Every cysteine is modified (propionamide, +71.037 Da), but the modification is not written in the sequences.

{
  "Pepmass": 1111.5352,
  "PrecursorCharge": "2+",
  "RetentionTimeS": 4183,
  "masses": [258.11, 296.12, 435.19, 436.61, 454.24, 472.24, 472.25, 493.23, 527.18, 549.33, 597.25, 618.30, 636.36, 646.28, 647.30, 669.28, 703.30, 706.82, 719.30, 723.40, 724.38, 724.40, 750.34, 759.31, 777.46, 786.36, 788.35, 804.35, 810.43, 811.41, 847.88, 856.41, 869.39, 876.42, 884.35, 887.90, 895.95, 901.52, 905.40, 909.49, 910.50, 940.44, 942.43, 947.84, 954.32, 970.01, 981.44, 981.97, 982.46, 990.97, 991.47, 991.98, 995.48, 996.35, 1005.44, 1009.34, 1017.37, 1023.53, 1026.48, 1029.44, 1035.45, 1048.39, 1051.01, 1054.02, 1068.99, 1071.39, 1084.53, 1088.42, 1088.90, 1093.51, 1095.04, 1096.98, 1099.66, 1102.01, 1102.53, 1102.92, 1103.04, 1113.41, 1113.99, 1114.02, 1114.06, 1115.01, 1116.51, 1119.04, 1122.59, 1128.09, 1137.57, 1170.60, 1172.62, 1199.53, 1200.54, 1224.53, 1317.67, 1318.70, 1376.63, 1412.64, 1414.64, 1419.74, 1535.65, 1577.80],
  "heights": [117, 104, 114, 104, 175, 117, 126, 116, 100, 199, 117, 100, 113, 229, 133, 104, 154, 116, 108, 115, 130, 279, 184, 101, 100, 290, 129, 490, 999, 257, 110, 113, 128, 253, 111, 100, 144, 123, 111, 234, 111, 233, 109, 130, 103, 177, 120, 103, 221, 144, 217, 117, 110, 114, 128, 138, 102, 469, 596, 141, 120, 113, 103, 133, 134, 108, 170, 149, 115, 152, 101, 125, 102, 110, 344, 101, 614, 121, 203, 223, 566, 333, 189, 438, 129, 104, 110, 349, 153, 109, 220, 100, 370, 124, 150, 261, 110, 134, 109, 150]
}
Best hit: AVATECGTTFFNVSSSTLTSK 0.99
Mods: only the fixed ones | Theoretical neutral mass: 2221.0573 Da | Explained intensity: 40% | From protein: Katanin p60 ATPase-containing subunit A-like 1 (KATNAL1, Q9BW62) | Residues: 260-280 | Organism: Homo sapiens | Measured neutral mass: 2221.056 Da
Matched peaks:
454.24  b5-H2O
472.24  b5
549.33  y5
636.36  y6
646.28  b6
703.30  b7
723.40  y7
786.36  b8-H2O
804.35  b8
810.43  y8
905.40  b9
909.49  y9
940.44  y17 2+
981.97  y18-H2O 2+
982.46  y18-NH3 2+
990.97  y18 2+
991.47  y18 2+ isotope
1023.53  y10
1026.48  y19 2+
1102.53  parent-H2O 2+
1103.04  parent-NH3 2+
1170.60  y11
1199.53  b11
1317.67  y12
1412.64  b13

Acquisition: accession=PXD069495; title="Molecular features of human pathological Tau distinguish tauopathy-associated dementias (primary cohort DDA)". organism=Homo sapiens. Sample details: material: cerebral cortex; clinical group: chronic traumatic encephalopathy; extract: sarkosyl-insoluble fraction. The peptides come from proteins digested with trypsin. Data were collected on timsTOF Pro.